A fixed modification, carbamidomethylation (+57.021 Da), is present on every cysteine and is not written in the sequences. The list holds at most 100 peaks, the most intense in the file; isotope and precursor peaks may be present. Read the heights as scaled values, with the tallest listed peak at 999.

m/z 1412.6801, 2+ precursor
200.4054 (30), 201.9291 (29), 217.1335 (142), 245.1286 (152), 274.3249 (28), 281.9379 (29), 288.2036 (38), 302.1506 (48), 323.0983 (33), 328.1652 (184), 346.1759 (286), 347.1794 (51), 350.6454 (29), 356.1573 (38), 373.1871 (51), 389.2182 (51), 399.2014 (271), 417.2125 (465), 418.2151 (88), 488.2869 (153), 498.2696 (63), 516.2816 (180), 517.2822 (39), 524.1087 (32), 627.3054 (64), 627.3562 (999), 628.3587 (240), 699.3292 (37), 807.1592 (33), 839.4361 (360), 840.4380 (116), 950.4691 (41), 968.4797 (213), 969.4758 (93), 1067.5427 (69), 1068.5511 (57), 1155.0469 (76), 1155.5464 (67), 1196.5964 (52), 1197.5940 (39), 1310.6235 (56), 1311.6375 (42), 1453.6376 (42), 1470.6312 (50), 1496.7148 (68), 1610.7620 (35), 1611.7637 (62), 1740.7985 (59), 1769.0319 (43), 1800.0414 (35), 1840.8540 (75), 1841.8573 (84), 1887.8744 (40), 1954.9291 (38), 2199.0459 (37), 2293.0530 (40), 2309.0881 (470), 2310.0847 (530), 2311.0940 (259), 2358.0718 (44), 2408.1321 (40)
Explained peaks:
288.2036  y2 +LR
627.3562  y5 +PNQ
839.4361  y7 +PD
968.4797  y8 +E
1067.5427  y9 +V
1196.5964  y10 +E
1310.6235  y11 +N
1496.7148  y12 +W
1610.7620  y13 +N
1840.8540  y15 +TE
2309.0881  y20
1155.0469  y20++
2408.1321  y21 +V
245.1286  b2 +PF
346.1759  b3 +T
417.2125  b4 +A
516.2816  b5 +V
950.4691  y8-H2O
328.1652  b3-H2O
399.2014  b4-H2O
498.2696  b5-H2O
1740.7985  b16-NH3
217.1335  a2
389.2182  a4
488.2869  a5
356.1573  int(PSGN)
347.1794  b3 isotope
418.2151  b4 isotope
517.2822  b5 isotope
628.3587  y5 isotope
840.4380  y7 isotope
969.4758  y8 isotope
1068.5511  y9 isotope
1155.5464  y20++ isotope
1197.5940  y10 isotope
1311.6375  y11 isotope
1611.7637  y13 isotope
1841.8573  y15 isotope
2310.0847  y20 isotope
2311.0940  y20 2nd isotope
Candidate: PFTAVPSGNLTENWNEVEPDPNQLR (prob. 99%)
Chemical formula: C124H186N34O42; Monoisotopic mass: 2823.3464 Da; Intensity explained: 89%; Bond coverage: 14 of 24; Taxon: Sparus aurata; Stretches of unproven order: P1-F2, P6-L10, T11-E12, P19-D20, P21-Q23, L24-R25

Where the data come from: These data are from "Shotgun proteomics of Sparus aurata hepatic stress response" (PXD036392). Organism(s): Sparus aurata. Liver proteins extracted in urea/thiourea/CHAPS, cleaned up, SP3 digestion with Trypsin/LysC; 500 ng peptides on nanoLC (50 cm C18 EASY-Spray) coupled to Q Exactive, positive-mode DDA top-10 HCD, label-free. Sample conditions: material: liver; trial: overcrowding; time: 54 days. Proteins were subjected to digestion with trypsin. Tandem mass spectra were obtained on Q Exactive.